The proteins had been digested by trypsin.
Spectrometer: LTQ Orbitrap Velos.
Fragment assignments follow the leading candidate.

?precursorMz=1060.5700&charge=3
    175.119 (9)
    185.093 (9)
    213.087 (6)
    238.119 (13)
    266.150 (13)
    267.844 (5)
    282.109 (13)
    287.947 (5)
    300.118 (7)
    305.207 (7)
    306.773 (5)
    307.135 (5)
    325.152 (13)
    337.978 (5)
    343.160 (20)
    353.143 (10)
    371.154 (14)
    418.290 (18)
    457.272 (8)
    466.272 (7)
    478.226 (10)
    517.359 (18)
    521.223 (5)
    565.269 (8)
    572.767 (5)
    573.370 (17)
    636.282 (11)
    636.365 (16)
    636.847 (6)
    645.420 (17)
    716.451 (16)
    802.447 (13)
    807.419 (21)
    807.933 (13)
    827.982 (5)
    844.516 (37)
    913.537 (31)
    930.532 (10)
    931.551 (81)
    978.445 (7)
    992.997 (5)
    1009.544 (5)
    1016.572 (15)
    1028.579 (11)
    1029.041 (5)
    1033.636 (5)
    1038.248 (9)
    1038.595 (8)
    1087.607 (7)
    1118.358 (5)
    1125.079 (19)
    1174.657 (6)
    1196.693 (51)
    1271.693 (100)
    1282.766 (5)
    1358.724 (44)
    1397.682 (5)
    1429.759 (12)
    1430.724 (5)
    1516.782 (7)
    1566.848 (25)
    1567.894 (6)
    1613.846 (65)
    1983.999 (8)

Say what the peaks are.
175.119: y1, 573.370: y5, 802.447: y7, 1016.572: y9, 1087.607: y10, 1174.657: y11, 1271.693: y12, 1358.724: y13, 1429.759: y14, 1516.782: y15, 1613.846: y16, 807.419: y16^2, 1983.999: y20, 1125.079: y23^2, 418.290: b1, 517.359: b2, 645.420: b3, 716.451: b4, 844.516: b5, 931.551: b6, 1196.693: b9, 1566.848: b13, 913.537: b6-H2O, 185.093: int. SP, 213.087: int. PD, 266.150: int. PPA, 282.109: int. PDS-H2O, 300.118: int. PDS, 343.160: int. LND, 371.154: int. APDS, 478.226: int. PPAPD

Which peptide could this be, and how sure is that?
[iTRAQ8plex]-LVQAQSPPAPDSAPSASPSATLNDATLLR
Posterior probability: 0.99

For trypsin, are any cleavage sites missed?
Missed cleavages: none.

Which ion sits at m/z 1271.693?
What appears at m/z 1271.693 is y12, namely the last 12 residues (PSATLNDATLLR), charge 1+.